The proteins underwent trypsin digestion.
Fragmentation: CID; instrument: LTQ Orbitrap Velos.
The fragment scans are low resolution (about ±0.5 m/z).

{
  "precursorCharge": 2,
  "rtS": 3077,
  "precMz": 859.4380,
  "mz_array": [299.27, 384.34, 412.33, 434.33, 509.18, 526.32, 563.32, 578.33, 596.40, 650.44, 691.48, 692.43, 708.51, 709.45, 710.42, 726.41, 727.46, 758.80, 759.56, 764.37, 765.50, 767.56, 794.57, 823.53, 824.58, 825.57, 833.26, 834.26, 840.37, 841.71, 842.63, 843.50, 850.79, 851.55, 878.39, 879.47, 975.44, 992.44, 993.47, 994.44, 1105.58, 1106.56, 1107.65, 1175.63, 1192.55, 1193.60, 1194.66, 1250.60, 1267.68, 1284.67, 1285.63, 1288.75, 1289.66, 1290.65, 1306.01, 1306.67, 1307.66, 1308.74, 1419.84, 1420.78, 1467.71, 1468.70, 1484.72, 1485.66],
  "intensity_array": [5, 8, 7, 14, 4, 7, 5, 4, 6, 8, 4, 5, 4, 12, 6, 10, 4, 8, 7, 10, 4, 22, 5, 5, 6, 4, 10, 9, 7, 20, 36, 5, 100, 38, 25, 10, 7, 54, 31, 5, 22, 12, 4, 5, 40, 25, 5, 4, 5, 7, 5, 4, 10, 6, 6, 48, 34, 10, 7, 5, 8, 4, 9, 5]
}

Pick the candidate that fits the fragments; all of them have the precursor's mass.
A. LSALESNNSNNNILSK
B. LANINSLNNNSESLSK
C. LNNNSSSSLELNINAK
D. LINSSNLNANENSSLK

The peptide is LANINSLNNNSESLSK (B). The counts of b and y ions that match are 2 for A, 20 for B, 1 for C and 3 for D.

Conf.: high
Peak annotations:
299.27 → b3
384.34 → a4
412.33 → b4
434.33 → y4
509.18 → b5-17
526.32 → b5
563.32 → y5
596.40 → b6-17
650.44 → y6
708.51 → b7-18
709.45 → b7-17
726.41 → b7
727.46 → b7+i
764.37 → y7
765.50 → y7+i
767.56 → y14^2
823.53 → b8-17
840.37 → b8
850.79 → precursor-18^2
878.39 → y8
879.47 → y8+i
975.44 → y9-17
992.44 → y9
993.47 → y9+i
1105.58 → y10
1106.56 → y10+i
1175.63 → y11-17
1192.55 → y11
1193.60 → y11+i
1267.68 → b12-17
1284.67 → b12
1285.63 → b12+i
1288.75 → y12-18
1289.66 → y12-17
1290.65 → y12-17+i
1306.67 → y12
1307.66 → y12+i
1419.84 → y13
1420.78 → y13+i
1467.71 → b14-17
1468.70 → b14-17+i
1484.72 → b14
1485.66 → b14+i